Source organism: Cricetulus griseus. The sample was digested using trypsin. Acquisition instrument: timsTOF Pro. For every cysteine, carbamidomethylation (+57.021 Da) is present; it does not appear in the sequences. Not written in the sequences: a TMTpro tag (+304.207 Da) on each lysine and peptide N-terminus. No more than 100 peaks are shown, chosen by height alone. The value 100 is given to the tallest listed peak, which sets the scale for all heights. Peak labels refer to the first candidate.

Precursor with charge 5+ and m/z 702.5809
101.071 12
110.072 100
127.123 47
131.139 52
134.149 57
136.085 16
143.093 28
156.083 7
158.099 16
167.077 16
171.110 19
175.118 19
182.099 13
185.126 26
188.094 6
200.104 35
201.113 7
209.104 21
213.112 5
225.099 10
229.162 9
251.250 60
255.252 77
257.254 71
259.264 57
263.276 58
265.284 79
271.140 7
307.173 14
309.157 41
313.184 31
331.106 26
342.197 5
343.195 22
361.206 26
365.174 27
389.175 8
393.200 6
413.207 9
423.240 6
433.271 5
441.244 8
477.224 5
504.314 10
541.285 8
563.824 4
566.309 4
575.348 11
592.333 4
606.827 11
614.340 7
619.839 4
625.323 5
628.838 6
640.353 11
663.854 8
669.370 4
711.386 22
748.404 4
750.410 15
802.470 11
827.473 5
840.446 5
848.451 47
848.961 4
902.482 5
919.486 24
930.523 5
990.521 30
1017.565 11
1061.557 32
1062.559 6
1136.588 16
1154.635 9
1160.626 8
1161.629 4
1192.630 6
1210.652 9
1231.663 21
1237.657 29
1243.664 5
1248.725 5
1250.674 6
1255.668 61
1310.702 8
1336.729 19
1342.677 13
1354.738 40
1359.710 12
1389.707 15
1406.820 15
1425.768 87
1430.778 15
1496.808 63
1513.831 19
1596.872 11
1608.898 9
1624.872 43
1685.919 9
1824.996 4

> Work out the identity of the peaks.
175.118 y1, 541.285 y4, 271.140 y4++, 640.353 y5, 711.386 y6, 848.451 y7, 919.486 y8, 990.521 y9, 1061.557 y10, 1160.626 y11, 1231.663 y12, 1359.710 y13, 1430.778 y14, 1685.919 y17, 433.271 b2, 504.314 b3, 575.348 b4, 802.470 b6, 930.523 b7, 1017.565 b8, 1154.635 b9, 1255.668 b10, 1354.738 b11, 1425.768 b12, 1496.808 b13, 1624.872 b14, 1342.677 y13-NH3, 1596.872 y16-H2O, 1237.657 b10-H2O, 1336.729 b11-H2O, 669.370 b11-NH3++, 200.104 AQ internal, 209.104 AH internal, 225.099 SH internal, 313.184 QAL internal, 343.195 TVAA internal, 101.071 Imm-Q, 110.072 Imm-H, 127.123 reporter ion, 131.139 reporter ion, 134.149 reporter ion, 1062.559 y10 isotope, 1161.629 y11 isotope

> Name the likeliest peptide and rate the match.
GAAAQVQSHTVAAQAQALAAQAVAAAHAVQTHR [high]

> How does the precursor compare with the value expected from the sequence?
The error is -1.4 ppm, given a calculated m/z of 702.5819.

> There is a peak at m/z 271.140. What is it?
It is y4++ at m/z 271.140: the last 4 residues (QTHR), charge 2+.

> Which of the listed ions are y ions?
y1, y4, y5, y6, y7, y8, y9, y10, y11, y12, y13, y14 and y17.